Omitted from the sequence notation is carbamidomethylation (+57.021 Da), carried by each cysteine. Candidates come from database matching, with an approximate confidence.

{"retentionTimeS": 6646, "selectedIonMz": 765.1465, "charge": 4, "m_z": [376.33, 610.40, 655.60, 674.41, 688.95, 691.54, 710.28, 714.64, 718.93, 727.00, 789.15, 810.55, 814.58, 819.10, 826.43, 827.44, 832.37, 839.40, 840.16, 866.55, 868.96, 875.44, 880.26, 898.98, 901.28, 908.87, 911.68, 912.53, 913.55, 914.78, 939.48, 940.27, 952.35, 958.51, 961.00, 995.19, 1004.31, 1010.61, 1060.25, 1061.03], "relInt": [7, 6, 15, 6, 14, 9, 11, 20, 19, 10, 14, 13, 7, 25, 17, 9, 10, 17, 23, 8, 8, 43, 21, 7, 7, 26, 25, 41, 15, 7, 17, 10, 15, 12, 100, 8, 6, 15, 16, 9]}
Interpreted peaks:
  610.40 y4
  655.60 b11++
  674.41 b18+++
  688.95 y11++
  789.15 y13++
  810.55 b7
  826.43 y6
  827.44 y6 iso1
  839.40 y14++
  868.96 b23+++
  875.44 y15++
  911.68 b24+++
  939.48 y7
  961.00 b25+++
  1010.61 b18++
  1060.25 b19++
Top candidate: DAPLREQLEQEATSLPKIVLSERQFC
Confidence: 90%
Calculated mass: 3056.5601 Da
Share of listed intensity explained: 50%
Protein: Sulfate adenylyltransferase (sua1, P78937)
Protein positions: 13-38
Taxon: Schizosaccharomyces pombe
Precursor neutral mass: 3056.557 Da

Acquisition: The sample comes from Schizosaccharomyces pombe OY26. Experimental condition: strain: oy26; material: whole cell lysate; extract: in-gel digest with AspN. For digestion, Asp-N was used. Instrument: LTQ Orbitrap Elite, CID. Expect fragment mass errors of up to 0.5 m/z.